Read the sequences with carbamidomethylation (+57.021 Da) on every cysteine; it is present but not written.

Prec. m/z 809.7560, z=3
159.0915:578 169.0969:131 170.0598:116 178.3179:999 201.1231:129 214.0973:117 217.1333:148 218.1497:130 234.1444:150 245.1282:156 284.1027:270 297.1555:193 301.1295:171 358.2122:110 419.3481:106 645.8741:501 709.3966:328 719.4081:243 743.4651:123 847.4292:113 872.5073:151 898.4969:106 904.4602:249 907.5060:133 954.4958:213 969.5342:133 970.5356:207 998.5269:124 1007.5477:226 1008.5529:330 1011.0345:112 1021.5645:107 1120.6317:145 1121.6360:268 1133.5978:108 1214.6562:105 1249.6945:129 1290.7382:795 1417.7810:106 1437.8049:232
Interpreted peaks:
ion	m/z
y2	218.1497
y7	743.4651
y8	872.5073
y12	1290.7382
y12^2	645.8741
y13	1437.8049
y13^2	719.4081
b2	301.1295
y2-NH3	201.1231
y18-NH3^2	998.5269
b2-NH3	284.1027
internal-LFP	358.2122
imm W	159.0915
Suggested sequence: WNNFNNSLFPALHEGLELLAK, probability 0.90
Mods: none | Molecular formula: C113H167N29O31 | Matched intensity: 40% | Precursor neutral mass: 2426.246 Da | Residues whose order the peaks leave open: W1-N2, N3-L8, P10-H13, G15-L19, A20-K21

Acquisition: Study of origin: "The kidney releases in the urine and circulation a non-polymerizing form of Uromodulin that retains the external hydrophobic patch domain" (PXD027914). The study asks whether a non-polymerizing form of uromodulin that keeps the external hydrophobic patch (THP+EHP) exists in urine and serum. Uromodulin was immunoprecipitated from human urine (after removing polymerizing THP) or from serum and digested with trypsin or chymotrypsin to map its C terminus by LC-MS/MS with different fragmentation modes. Sample details: organism: Homo sapiens; method: Orbitrap Fusion Lumos, trypsin digest, EThcD. The digesting enzyme was trypsin. Fragmentation was carried out by HCD.